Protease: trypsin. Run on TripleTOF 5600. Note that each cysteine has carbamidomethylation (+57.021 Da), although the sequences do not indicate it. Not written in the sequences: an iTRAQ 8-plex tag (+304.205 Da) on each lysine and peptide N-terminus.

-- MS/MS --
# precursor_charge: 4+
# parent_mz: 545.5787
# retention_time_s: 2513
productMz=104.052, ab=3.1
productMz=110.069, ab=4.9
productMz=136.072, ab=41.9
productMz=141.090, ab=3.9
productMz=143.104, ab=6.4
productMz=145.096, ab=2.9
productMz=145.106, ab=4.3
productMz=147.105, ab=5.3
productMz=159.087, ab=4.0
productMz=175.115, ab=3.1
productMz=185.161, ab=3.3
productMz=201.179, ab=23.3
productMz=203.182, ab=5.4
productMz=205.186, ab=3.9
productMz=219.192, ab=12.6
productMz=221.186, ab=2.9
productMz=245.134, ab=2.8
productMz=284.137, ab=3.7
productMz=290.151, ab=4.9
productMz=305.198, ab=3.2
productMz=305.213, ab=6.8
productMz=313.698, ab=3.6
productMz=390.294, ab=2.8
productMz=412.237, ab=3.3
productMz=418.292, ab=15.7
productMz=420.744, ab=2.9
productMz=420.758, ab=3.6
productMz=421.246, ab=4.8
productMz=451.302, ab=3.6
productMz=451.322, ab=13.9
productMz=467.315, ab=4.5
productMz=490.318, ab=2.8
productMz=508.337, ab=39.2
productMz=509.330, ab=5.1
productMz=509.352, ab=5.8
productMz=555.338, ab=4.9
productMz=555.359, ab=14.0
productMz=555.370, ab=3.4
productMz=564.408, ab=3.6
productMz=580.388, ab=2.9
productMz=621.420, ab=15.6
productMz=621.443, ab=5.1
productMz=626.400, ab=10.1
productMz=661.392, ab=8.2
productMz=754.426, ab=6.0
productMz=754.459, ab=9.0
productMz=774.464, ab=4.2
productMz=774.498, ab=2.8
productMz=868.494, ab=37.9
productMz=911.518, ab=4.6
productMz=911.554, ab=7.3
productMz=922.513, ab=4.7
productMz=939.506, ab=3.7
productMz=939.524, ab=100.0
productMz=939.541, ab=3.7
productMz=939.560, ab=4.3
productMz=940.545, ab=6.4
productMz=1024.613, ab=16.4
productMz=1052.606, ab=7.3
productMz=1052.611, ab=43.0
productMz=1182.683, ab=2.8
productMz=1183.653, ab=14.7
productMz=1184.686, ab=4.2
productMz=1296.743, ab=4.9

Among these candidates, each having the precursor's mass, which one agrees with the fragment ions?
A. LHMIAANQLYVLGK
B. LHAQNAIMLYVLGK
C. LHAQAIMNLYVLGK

It's B: LHAQNAIMLYVLGK. Series b and y, matched ions: 7 for A, 13 for B and 10 for C.

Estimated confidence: 99%
Annotation:
451.322,y1
508.337,y2
621.420,y3
418.292,b1
555.359,b2
626.400,b3
313.698,b3(2+)
754.459,b4
868.494,b5
939.524,b6
1052.611,b7
1183.653,b8
1296.743,b9
490.318,y6-17(2+)
922.513,b6-17
390.294,a1
1024.613,a7
104.052,immonium M
110.069,immonium H
305.213,cleaved tag